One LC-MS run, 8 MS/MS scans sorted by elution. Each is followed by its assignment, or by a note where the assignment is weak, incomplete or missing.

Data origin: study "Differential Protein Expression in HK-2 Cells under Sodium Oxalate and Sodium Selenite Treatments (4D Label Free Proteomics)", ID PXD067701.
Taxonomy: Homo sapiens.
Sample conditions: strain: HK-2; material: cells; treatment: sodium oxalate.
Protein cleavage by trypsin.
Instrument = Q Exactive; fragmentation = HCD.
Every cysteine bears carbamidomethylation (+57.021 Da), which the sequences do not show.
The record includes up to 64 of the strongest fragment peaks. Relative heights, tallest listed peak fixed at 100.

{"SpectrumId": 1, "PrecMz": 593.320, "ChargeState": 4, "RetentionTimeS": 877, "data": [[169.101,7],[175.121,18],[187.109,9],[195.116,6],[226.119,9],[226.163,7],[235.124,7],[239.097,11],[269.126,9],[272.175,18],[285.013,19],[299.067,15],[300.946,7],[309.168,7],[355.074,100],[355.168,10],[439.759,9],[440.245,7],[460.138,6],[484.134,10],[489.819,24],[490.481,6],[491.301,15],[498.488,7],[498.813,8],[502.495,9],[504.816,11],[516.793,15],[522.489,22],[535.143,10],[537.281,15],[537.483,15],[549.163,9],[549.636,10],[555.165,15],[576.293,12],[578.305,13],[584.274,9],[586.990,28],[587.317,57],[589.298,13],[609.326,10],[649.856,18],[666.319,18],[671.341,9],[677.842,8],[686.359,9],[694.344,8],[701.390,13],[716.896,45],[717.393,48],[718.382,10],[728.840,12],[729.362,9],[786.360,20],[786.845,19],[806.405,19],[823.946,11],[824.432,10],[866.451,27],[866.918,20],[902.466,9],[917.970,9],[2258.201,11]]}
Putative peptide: unknown
Neutral mass: 2369.251 Da

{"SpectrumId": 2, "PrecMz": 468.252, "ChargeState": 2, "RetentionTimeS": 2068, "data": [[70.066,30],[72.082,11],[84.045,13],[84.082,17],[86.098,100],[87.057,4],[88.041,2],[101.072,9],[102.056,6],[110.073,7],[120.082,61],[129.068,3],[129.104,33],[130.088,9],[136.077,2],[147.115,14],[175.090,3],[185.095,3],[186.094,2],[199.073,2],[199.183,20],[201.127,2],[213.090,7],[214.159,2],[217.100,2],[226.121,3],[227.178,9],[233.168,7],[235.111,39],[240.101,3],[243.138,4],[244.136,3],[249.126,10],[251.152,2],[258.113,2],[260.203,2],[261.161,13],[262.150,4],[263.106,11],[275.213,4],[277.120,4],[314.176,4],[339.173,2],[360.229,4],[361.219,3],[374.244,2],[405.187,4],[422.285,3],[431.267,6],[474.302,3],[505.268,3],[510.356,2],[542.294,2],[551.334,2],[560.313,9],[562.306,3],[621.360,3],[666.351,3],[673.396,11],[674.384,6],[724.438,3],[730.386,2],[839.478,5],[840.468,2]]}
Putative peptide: DFLEAVNK (fairly confident, 95%)
PTMs: none | Elemental formula: C42H66N10O14 | Calculated monoisotopic mass: 934.4760 Da | Cleavages seen: 6 of 7 | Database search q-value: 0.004 | Neutral mass: 934.489 Da
Fragment ions: 86.098 -> imm. L/I; 120.082 -> imm. F; 235.111 -> a2+; 129.104 -> y1-H2O+; 84.082 -> imm. K-NH3; 147.115 -> y1+; 84.045 -> imm. E-H2O; 261.161 -> y2+; 263.106 -> b2+; 673.396 -> y6+; 72.082 -> imm. V; 560.313 -> y5+; 130.088 -> y1-NH3+; 431.267 -> y4+; 102.056 -> imm. E; 243.138 -> internal LE; 314.176 -> internal LEA; 87.057 -> imm. N; 360.229 -> y3+; 244.136 -> y2-NH3+; 542.294 -> y5-H2O+; 88.041 -> a1+

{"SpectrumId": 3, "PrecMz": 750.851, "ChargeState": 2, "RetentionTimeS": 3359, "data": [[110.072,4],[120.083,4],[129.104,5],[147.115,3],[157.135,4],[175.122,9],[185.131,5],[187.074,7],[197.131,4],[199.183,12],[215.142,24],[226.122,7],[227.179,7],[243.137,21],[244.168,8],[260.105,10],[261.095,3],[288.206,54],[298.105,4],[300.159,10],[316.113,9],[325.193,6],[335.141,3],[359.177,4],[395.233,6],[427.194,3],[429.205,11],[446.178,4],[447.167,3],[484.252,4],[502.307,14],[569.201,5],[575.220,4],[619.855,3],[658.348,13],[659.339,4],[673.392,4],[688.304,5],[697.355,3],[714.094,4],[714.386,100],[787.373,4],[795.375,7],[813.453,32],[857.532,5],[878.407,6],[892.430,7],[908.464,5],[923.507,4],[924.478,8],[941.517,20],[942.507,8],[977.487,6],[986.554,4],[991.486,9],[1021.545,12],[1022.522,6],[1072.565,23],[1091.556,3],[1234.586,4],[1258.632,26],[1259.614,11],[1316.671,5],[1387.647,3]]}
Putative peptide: no reliable match
Neutral mass: 1499.687 Da

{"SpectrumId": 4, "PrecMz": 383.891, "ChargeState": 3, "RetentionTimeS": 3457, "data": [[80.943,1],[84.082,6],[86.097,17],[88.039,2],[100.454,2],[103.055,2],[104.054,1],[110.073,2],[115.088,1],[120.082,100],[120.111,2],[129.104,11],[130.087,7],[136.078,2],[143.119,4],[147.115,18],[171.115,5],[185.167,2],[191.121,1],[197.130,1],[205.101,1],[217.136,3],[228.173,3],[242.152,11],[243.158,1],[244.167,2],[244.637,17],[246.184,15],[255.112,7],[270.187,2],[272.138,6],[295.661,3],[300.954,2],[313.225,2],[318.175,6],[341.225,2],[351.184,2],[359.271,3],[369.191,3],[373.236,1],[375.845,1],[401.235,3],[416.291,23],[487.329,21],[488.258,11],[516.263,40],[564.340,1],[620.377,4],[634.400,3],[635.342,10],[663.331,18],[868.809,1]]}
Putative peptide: DRPFFAGLVK (confident, 99%)
PTMs: none | Elemental formula: C55H84N14O13 | Calculated monoisotopic mass: 1148.6342 Da | Cleavages seen: 8 of 9 | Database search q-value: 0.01 | Neutral mass: 1148.651 Da
Fragment ions: 120.082 -> imm. F; 516.263 -> b4+; 416.291 -> y4+; 487.329 -> y5+; 147.115 -> y1+; 663.331 -> b5+; 86.097 -> imm. L/I; 246.184 -> y2+; 129.104 -> y1-H2O+; 242.152 -> internal AGL; 130.087 -> y1-NH3+; 255.112 -> b2-NH3+; 84.082 -> imm. K-NH3; 272.138 -> b2+; 171.115 -> internal GL; 143.119 -> internal GL-CO; 359.271 -> y3+; 634.400 -> y6+; 369.191 -> b3+; 228.173 -> y2-H2O+; 401.235 -> internal RPF; 244.167 -> y5++; 270.187 -> internal GLV; 341.225 -> internal AGLV; 351.184 -> b3-H2O+; 88.039 -> a1+

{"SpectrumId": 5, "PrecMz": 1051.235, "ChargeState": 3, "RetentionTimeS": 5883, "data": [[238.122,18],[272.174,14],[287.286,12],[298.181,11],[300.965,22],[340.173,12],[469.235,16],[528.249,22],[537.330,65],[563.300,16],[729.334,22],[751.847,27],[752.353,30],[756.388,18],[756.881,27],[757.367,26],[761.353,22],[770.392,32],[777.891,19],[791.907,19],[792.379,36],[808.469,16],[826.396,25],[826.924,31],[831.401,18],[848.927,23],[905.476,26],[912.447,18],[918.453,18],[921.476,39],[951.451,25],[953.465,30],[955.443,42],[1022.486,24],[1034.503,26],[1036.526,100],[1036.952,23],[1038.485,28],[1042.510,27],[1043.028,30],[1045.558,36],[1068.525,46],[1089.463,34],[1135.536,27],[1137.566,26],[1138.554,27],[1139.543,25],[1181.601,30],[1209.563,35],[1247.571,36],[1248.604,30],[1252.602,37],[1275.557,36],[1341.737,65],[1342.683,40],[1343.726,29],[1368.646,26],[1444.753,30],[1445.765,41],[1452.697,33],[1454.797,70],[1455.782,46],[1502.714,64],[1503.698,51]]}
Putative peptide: no reliable match
Neutral mass: 3150.683 Da

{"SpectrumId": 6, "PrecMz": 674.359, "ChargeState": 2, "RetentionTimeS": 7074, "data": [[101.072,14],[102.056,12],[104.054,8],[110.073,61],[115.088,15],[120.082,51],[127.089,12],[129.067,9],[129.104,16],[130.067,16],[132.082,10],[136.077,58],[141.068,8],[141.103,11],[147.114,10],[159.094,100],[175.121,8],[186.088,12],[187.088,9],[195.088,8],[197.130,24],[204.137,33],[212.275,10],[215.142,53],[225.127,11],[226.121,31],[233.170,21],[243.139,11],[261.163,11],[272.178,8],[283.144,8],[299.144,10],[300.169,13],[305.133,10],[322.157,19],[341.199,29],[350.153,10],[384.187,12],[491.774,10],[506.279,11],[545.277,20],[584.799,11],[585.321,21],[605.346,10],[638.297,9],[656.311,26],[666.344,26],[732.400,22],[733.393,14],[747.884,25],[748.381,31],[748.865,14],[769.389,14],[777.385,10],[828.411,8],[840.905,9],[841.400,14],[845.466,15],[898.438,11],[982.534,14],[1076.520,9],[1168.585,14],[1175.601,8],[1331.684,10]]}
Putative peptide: not identified
Neutral mass: 1346.703 Da

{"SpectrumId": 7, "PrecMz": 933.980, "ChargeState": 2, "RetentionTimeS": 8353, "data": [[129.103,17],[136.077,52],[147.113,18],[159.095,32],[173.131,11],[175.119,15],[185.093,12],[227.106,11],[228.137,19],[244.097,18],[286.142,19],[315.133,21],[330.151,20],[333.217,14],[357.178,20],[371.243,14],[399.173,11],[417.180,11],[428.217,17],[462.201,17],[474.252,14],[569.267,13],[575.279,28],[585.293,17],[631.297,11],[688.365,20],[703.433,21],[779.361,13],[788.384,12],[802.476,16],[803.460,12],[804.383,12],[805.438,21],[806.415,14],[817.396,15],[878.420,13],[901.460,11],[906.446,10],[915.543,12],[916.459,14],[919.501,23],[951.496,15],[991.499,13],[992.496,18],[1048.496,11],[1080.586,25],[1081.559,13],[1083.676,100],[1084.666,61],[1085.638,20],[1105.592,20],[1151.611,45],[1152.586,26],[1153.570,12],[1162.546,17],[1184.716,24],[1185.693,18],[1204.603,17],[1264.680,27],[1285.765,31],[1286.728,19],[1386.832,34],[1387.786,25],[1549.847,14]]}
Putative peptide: MPTSWLAEMTSSVISVK (leaning, 75%); alternatively none of these (doubtful, 25%)
Neutral mass: 1865.945 Da
Fragment ions: 1151.611 -> y11+; 159.095 -> imm. W; 1264.680 -> y12+; 1080.586 -> y10+; 330.151 -> b3+; 147.113 -> y1+; 129.103 -> y1-H2O+; 802.476 -> y8-H2O+; 333.217 -> y3+; 803.460 -> y8-NH3+; 417.180 -> b4+; 399.173 -> b4-H2O+

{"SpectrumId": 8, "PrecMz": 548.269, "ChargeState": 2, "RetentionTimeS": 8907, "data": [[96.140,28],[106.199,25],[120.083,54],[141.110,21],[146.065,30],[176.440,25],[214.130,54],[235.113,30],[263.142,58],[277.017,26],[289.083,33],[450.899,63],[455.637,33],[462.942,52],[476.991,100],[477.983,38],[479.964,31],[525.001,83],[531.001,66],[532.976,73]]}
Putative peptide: no peptide assigned
Neutral mass: 1094.523 Da